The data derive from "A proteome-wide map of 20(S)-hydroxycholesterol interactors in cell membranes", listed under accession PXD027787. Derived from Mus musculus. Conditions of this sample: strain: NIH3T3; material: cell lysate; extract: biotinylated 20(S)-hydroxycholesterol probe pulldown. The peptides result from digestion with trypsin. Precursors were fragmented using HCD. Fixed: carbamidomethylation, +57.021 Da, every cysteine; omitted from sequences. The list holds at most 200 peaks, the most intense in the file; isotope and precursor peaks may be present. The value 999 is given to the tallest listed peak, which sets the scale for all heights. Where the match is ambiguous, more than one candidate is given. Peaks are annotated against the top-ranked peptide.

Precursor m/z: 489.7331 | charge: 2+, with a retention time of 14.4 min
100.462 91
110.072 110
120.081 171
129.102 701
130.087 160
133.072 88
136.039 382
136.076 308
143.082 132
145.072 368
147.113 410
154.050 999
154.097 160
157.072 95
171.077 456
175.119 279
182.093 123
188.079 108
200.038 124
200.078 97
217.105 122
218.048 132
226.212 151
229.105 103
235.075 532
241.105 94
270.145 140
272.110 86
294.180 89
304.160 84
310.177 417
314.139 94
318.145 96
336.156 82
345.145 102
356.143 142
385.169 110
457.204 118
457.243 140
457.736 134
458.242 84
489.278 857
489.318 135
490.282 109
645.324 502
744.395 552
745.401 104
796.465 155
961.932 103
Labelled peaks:
147.113	y1
310.177	y2
457.243	y3
645.324	y5
744.395	y6
235.075	b2
129.102	y1-H2O
130.087	y1-NH3
171.077	b2-CH4SO
270.145	b3-CH4SO
457.736	parent-CH4SO(2+)
318.145	int. STF-H2O
336.156	int. STF
120.081	imm F
136.076	imm Y
458.242	y3 isotope
745.401	y6 isotope
Matches:
#1 SM(ox)VSTFYK (prob. 99%)
Formula: C44H67N9O14S
Precursor error: -1.2 ppm
Explained intensity: 46%
Bonds covered: 5 of 7
Protein: Ras-related protein Rab-7b (Rab7b, Q8VEA8)
Position in protein: 72-79
Neutral mass: 977.452 Da
Order not shown by the fragments: S1-M2, S4-T5